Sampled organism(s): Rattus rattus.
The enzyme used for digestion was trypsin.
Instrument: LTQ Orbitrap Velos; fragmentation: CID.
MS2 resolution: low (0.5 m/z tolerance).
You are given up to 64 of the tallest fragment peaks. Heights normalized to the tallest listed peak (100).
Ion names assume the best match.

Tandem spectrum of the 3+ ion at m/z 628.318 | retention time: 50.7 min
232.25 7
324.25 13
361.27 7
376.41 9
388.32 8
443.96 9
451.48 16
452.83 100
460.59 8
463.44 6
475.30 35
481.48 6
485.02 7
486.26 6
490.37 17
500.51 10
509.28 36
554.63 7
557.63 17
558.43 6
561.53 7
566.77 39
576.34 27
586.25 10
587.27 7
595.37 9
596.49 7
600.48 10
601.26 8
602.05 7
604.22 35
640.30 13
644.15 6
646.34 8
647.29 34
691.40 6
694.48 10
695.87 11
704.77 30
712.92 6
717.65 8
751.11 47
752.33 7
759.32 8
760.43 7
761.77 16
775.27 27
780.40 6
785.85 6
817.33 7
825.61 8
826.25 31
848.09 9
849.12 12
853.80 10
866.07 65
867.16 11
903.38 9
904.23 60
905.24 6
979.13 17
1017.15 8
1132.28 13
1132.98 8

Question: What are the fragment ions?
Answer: 475.30 (y4+); 604.22 (y5+); 751.11 (y6+); 866.07 (y7+); 979.13 (y8+); 490.37 (y8++); 554.63 (y9++); 576.34 (b3+); 647.29 (b4+); 324.25 (b4++); 775.27 (b5+); 904.23 (b6+); 452.83 (b6++); 509.28 (b7++); 1132.28 (b8+); 566.77 (b8++); 640.30 (b9++); 704.77 (b10++); 826.25 (b12++); 849.12 (y7-NH3+); 557.63 (b8-H2O++); 695.87 (b10-H2O++); 817.33 (b12-H2O++); 761.77 (b11++ or y13++); 867.16 (y7+ M+1); 905.24 (b6+ M+1)

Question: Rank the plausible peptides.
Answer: [+304.2054]-GTLAQELDFENEGR (firm)

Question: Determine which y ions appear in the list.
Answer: y4, y5, y6, y7, y8 and y9.

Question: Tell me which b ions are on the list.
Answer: b3, b4, b5, b6, b7, b8, b9, b10 and b12.

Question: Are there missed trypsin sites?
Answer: Count: 0.